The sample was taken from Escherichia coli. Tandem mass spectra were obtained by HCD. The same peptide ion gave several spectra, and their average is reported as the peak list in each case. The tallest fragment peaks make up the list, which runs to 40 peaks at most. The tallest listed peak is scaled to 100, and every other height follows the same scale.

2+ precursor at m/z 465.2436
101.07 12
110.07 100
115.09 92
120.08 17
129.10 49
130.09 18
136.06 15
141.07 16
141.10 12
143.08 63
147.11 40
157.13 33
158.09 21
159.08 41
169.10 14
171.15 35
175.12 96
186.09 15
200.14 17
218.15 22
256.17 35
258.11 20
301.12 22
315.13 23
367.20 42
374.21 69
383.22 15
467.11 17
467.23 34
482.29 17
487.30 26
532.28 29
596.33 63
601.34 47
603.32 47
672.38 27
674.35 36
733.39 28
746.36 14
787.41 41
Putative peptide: AADANIGAAR
Probability: 99%
PTMs: none | Bonds covered: 6 of 9 | Order taken from the database: G7-A9
Peak annotations: 175.12 = y1, 374.21 = y4, 487.30 = y5, 601.34 = y6, 672.38 = y7, 787.41 = y8, 143.08 = b2, 258.11 = b3, 158.09 = y1-NH3, 115.09 = a2, 301.12 = internal DAN